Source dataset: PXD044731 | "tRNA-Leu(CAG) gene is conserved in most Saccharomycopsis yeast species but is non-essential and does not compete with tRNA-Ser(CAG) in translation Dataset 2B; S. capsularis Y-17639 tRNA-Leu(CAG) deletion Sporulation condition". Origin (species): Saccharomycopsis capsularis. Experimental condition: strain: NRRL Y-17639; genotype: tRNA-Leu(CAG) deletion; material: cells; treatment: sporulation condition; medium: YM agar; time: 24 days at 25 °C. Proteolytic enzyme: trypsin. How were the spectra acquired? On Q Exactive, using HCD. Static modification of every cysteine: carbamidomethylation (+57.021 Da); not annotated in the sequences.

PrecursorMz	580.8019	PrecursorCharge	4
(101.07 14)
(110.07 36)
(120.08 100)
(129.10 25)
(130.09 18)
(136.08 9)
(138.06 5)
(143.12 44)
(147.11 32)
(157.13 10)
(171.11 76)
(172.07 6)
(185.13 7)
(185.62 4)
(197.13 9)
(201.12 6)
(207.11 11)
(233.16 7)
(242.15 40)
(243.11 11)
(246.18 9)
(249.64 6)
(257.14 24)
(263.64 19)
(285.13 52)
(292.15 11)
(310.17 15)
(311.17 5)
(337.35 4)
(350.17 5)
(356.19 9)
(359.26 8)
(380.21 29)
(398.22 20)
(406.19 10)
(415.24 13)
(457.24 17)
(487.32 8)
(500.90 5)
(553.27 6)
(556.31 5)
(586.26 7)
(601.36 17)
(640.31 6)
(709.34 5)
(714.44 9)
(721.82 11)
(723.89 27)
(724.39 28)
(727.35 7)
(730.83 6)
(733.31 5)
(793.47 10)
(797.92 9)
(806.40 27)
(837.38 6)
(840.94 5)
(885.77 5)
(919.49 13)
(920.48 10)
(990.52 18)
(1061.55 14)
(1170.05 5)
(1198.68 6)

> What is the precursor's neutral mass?
It comes to 2319.178 Da, via (m/z − 1.00728) × 4.

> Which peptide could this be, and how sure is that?
HFIQGGSFGNREEFINQLVK (firm, 99%)

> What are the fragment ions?
ion	m/z
y1 +K	147.11
y2 +V	246.18
y3 +L	359.26
y4 +Q	487.32
y5 +N	601.36
y6 +I	714.44
y12++	723.89
y14++ +SF	840.94
b2 +HF	285.13
b3 +I	398.22
b4++ +Q	263.64
b5++ +G	292.15
b6 +G	640.31
b7 +S	727.35
y1-H2O	129.10
y1-NH3	130.09
b3-H2O	380.21
b7-H2O	709.34
b13-NH3++	721.82
a2	257.14
int(IQ)	242.15
int(NQ)	243.11
int(INQ)	356.19
imm Q	101.07
imm H	110.07
imm F	120.08
y12++ M+1	724.39